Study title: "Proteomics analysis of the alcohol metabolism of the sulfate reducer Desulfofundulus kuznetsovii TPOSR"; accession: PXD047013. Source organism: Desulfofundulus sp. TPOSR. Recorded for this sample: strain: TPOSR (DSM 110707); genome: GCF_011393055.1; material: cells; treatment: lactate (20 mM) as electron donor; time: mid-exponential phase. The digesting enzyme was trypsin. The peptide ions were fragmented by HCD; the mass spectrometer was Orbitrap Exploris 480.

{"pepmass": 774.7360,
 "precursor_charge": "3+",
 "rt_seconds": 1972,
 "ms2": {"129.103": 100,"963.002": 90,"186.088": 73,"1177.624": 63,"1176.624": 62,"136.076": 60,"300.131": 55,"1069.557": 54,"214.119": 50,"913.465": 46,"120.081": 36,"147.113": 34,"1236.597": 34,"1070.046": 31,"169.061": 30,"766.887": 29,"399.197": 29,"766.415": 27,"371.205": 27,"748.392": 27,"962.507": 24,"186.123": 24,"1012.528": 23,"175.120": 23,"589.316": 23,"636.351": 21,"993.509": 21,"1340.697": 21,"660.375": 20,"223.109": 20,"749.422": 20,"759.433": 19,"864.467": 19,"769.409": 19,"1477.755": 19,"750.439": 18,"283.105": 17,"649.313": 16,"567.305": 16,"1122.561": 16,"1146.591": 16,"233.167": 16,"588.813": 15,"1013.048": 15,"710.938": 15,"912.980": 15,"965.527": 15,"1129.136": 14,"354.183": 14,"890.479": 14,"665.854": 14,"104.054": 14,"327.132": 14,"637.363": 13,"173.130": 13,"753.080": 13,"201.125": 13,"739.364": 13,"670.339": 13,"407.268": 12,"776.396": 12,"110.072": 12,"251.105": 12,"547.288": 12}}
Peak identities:
ion	m/z
y1 +K	147.113
y3 +FI	407.268
y5 +TE	637.363
y6 +L	750.439
y10	1176.624
y10(2+)	588.813
y11(2+) +Y	670.339
y15(2+)	912.980
y16(2+) +V	962.507
b2 +GQ	186.088
b3 +N	300.131
b4 +V	399.197
b10	1146.591
y1-H2O	129.103
b2-NH3	169.061
b3-NH3	283.105
a4	371.205
immonium H	110.072
immonium F	120.081
immonium Y	136.076
y10+i	1177.624
Candidates, best first:
  GQNVVGYKHYPDDVLTEFIK 99%
Modified residues: none | Formula: C107H160N26O32 | Theoretical neutral mass: 2321.1692 Da | Explained intensity: 43% | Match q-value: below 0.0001 | Order taken from the database: G1-Q2, G6-H9, P11-V14, T16-E17, F18-I19